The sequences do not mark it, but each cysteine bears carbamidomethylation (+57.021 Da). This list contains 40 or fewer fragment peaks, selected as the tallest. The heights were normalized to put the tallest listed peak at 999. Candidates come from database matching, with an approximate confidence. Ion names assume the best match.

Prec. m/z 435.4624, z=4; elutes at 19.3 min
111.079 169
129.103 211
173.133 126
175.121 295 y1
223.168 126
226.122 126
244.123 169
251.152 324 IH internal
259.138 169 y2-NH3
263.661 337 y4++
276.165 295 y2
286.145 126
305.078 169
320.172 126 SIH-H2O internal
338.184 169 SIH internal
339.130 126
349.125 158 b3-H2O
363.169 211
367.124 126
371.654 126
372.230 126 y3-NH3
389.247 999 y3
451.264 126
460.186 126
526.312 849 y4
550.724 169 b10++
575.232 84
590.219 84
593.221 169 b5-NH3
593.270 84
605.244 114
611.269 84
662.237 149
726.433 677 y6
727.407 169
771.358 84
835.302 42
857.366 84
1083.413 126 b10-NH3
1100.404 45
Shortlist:
  DNHKDCSGVSIHLTR - strong
Formula: C70H115N25O25S
Calculated mass: 1737.8217 Da
Cleavages seen: 6 of 14
Protein match: Peptidylglycine alpha-amidating monooxygenase (PAM, G1SFR5)
Location: 177-191
Species: Oryctolagus cuniculus
Observed mass: 1737.820 Da

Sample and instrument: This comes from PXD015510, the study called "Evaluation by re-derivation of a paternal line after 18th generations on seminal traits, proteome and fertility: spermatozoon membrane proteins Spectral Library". The sample material stems from Oryctolagus cuniculus cuniculus. Conditions of this sample: strain: paternal line R; material: spermatozoa. Proteins were digested with trypsin. The measurements were made on TripleTOF 5600.